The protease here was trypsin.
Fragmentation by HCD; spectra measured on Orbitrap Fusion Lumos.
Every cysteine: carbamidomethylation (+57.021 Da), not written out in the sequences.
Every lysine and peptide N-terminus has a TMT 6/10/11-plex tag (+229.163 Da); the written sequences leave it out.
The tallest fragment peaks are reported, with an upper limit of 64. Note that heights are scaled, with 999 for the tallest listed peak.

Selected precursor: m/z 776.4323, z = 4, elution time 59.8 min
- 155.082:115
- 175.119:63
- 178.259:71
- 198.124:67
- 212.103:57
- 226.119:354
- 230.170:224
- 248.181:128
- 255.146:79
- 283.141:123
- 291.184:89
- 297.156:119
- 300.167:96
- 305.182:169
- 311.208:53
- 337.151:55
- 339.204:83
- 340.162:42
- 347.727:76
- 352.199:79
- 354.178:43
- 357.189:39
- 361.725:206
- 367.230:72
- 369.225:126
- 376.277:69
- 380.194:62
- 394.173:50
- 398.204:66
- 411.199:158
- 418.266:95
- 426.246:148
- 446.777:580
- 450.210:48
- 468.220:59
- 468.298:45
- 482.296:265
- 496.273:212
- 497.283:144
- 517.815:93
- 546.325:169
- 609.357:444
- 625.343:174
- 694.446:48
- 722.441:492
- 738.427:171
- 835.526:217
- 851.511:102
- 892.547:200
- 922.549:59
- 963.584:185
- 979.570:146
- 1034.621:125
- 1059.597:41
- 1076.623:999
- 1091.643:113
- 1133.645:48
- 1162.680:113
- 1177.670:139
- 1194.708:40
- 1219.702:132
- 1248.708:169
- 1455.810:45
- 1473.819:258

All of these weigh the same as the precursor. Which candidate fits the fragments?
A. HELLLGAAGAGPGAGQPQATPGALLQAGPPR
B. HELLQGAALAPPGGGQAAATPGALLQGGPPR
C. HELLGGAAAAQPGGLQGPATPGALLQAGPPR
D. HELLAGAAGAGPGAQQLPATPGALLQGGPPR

A = HELLLGAAGAGPGAGQPQATPGALLQAGPPR.

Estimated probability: 0.99
Fragment assignments: 155.082 = int. GP | 175.119 = y1 | 198.124 = int. QP-CO | 212.103 = int. GPG | 226.119 = int. QP | 230.170 = whole tag | 255.146 = y2-NH3 | 283.141 = int. GQP | 297.156 = int. PQA | 305.182 = b3^2 | 339.204 = int. PGAL | 352.199 = y3-NH3 | 354.178 = int. QPQ | 361.725 = b4^2 | 367.230 = b1 | 369.225 = y3 | 398.204 = int. PQAT | 411.199 = int. GQPQ | 418.266 = b5^2 | 426.246 = y4 | 446.777 = b6^2 | 482.296 = b7^2 | 496.273 = b2 | 497.283 = y5 | 517.815 = b8^2 | 546.325 = b9^2 | 609.357 = b3 | 625.343 = y6 | 694.446 = a4 | 722.441 = b4 | 738.427 = y7 | 835.526 = b5 | 851.511 = y8 | 892.547 = b6 | 922.549 = y9 | 963.584 = b7 | 979.570 = y10 | 1034.621 = b8 | 1059.597 = y11-NH3 | 1076.623 = y11 | 1091.643 = b9 | 1162.680 = b10 | 1177.670 = y12 | 1219.702 = b11 | 1248.708 = y13 | 1455.810 = y15-H2O | 1473.819 = y15